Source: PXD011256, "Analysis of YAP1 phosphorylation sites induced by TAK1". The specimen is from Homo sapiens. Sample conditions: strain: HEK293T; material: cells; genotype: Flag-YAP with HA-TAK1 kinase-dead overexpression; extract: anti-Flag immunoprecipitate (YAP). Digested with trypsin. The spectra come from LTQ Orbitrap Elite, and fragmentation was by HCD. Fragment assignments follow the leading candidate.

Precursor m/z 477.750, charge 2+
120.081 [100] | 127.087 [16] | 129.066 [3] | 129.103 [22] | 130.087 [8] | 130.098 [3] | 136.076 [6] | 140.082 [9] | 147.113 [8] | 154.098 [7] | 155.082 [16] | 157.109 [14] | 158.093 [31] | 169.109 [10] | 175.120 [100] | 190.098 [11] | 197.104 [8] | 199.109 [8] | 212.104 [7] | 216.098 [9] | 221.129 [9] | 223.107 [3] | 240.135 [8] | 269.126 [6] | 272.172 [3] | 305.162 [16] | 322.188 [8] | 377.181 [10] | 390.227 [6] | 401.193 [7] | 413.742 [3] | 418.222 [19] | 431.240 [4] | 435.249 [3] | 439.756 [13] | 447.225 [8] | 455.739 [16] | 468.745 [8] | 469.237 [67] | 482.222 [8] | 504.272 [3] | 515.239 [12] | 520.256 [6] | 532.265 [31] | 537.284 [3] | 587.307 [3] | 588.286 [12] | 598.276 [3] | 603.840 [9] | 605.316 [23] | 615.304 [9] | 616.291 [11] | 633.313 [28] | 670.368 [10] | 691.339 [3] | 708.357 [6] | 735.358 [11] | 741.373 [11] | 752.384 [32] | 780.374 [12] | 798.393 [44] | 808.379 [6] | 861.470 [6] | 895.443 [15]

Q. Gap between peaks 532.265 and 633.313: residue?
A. Taking the difference yields 101.048, in agreement with threonine (T), residue mass 101.048.

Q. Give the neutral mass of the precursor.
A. 953.485 Da, where the mass equals 2 times (m/z − 1.00728).

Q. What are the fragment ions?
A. 175.120 = y1 +R, 322.188 = y2 +F, 537.284 = y4 +NT, 741.373 = y6 +GF, 798.393 = y7 +G, 418.222 = b4, 532.265 = b5 +N, 633.313 = b6 +T, 157.109 = y1-H2O, 158.093 = y1-NH3, 305.162 = y2-NH3, 520.256 = y4-NH3, 197.104 = b2-NH3, 401.193 = b4-NH3, 515.239 = b5-NH3, 615.304 = b6-H2O, 616.291 = b6-NH3, 390.227 = a4, 504.272 = a5, 605.316 = a6, 468.745 = p-H2O++, 469.237 = p-NH3++, 216.098 = int NT, 120.081 = immonium F

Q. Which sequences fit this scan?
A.
#1 RGGFNTFR, probability 0.99

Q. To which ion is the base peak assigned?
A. The ion at m/z 120.081 is immonium F, corresponding to the immonium ion of phenylalanine.